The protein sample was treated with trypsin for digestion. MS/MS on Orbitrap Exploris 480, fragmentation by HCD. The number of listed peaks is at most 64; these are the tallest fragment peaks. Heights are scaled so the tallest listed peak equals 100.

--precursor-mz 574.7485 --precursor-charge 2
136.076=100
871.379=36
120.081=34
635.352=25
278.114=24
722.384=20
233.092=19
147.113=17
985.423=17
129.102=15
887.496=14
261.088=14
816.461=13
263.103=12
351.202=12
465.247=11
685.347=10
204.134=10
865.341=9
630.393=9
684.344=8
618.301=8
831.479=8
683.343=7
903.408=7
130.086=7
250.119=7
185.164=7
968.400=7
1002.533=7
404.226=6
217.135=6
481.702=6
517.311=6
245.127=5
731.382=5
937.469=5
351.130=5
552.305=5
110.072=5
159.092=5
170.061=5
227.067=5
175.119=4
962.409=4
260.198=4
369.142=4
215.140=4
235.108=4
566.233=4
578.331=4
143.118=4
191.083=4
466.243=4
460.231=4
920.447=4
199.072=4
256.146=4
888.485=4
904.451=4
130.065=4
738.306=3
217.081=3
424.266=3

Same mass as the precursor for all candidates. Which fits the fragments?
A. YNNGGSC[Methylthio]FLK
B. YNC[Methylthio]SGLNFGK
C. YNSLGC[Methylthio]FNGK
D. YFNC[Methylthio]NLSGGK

B, i.e. YNC[Methylthio]SGLNFGK.

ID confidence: very strong, 99%
Fragment ions: Imm-F at 120.081, y1-18 at 129.102, y1-17 at 130.086, Imm-Y at 136.076, y1 at 147.113, y2 at 204.134, a2 at 250.119, b2-17 at 261.088, b2 at 278.114, y3 at 351.202, y4 at 465.247, p-17^2 at 566.233, y5 at 578.331, y6 at 635.352, y7 at 722.384, y8 at 871.379, y9-17 at 968.400, y9 at 985.423